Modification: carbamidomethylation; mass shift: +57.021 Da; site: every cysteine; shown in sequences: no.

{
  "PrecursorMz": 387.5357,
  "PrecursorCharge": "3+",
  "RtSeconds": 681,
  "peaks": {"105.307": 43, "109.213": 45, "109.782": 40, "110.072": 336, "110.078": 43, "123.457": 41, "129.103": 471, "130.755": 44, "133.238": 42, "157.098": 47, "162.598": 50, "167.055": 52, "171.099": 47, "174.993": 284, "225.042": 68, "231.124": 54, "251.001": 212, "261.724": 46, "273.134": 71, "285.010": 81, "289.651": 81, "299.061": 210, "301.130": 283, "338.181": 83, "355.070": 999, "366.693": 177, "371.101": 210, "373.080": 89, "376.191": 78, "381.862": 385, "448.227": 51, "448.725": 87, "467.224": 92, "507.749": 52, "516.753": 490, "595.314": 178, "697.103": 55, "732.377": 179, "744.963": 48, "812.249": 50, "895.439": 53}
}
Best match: KHYHKEYR, probability 0.90
Elemental formula: C53H77N17O13
Precursor error: -2.9 ppm
Bond coverage: 6 of 7
Source protein: Large ribosomal subunit protein uL30 (RPL7, P18124)
Location: 55-62
Organism: Homo sapiens
Ions assigned: 338.181 y2 | 467.224 y3 | 595.314 y4 | 732.377 y5 | 366.693 y5++ | 895.439 y6 | 448.227 y6++ | 516.753 y7++ | 289.651 y4-NH3++ | 507.749 y7-H2O++ | 381.862 p-NH3+++ | 110.072 imm H

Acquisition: Sampled organism(s): Homo sapiens. Recorded for this sample: strain: HUVEC; material: endothelial cell lysate immunoprecipitate; method: nanoLC-MS/MS Q Exactive, label-free DDA. Fragmented by HCD.